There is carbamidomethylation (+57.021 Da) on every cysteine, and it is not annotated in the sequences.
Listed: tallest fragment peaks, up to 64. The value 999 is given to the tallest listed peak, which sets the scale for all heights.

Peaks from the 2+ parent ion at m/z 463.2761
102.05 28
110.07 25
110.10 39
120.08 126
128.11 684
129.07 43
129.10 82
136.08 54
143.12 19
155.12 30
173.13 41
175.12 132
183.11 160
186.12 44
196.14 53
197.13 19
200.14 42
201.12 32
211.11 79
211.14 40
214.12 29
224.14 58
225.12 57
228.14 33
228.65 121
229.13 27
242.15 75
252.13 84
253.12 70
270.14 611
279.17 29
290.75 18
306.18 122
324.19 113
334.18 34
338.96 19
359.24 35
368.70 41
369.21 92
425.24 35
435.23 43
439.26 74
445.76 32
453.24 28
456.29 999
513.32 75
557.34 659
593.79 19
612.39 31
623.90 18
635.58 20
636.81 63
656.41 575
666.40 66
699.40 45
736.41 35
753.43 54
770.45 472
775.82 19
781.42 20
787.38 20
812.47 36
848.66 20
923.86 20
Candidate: (ac)-LNVTPLAR, 99%
Modified residues: acetylation on the N-terminus
Chemical formula: C41H72N12O12
Error: -1.7 ppm
Bond coverage: 6 of 7
From protein: Acetyl-CoA acetyltransferase, mitochondrial (ACAT1, P24752)
Protein positions: 304-311
Protein's organism: Homo sapiens
Fragment ions:
* 128.11 = a1
* 173.13 = int(VT-CO)
* 175.12 = y1
* 183.11 = int(VT-H2O)
* 186.12 = int(NV-CO)
* 201.12 = int(VT)
* 211.14 = int(PL)
* 214.12 = int(NV)
* 228.65 = y4^2
* 229.13 = y2-NH3
* 242.15 = a2
* 252.13 = b2-H2O
* 253.12 = b2-NH3
* 270.14 = b2
* 279.17 = y5^2
* 359.24 = y3
* 369.21 = b3
* 439.26 = y4-NH3
* 453.24 = b4-NH3
* 456.29 = y4
* 557.34 = y5
* 656.41 = y6
* 770.45 = y7

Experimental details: Origin (species): Homo sapiens. The protein sample was treated with trypsin for digestion. Fragmentation technique: HCD.